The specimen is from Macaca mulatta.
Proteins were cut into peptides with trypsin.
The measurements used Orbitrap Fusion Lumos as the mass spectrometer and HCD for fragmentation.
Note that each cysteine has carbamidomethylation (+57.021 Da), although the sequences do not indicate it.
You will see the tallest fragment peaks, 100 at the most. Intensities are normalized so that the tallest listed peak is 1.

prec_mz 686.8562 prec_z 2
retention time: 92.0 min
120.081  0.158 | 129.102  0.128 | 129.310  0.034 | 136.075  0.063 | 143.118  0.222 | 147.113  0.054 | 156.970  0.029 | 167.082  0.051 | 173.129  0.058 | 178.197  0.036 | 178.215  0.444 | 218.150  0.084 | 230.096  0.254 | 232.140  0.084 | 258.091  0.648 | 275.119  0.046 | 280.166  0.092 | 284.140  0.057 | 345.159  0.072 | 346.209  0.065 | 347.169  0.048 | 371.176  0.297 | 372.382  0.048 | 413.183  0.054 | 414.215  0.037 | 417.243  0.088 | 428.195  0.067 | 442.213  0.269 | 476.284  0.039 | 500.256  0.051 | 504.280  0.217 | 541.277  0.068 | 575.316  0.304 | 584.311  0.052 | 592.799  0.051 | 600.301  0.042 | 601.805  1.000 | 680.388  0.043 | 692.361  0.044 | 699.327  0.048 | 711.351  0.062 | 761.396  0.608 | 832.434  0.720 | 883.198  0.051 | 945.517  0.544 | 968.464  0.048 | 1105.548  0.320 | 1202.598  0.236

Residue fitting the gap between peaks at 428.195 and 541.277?
Difference 113.082, in line with leucine or isoleucine (L/I) (residue mass 113.084).

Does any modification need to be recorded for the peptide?
No, there is none to report.

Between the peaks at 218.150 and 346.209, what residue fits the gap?
Difference 128.059, in line with glutamine (Q) (residue mass 128.059).

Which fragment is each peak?
y1+ +K 147.113
y2+ +A 218.150
y3+ +Q 346.209
y4+ +A 417.243
y5+ +S 504.280
y6+ +A 575.316
y7+ +W 761.396
y8+ +A 832.434
y9+ +L 945.517
y10+ +C 1105.548
y11+ +P 1202.598
y11++ 601.805
b4+ 428.195
b5+ +L 541.277
y1-H2O+ 129.102
y11-H2O++ 592.799
a2+ 143.118
internal PC-CO 230.096
internal PC 258.091
internal CLA 345.159
internal LPC 371.176
internal PCLA 442.213
internal PCLAWA 699.327

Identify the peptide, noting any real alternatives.
GLPCLAWASAQAK (99%)

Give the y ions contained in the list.
y1, y2, y3, y4, y5, y6, y7, y8, y9, y10 and y11.

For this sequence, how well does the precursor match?
Calculation gives m/z 686.8557, hence an error of +0.7 ppm.

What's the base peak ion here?
The ion at m/z 601.805 is y11++, corresponding to the last 11 residues (PCLAWASAQAK), charge 2+.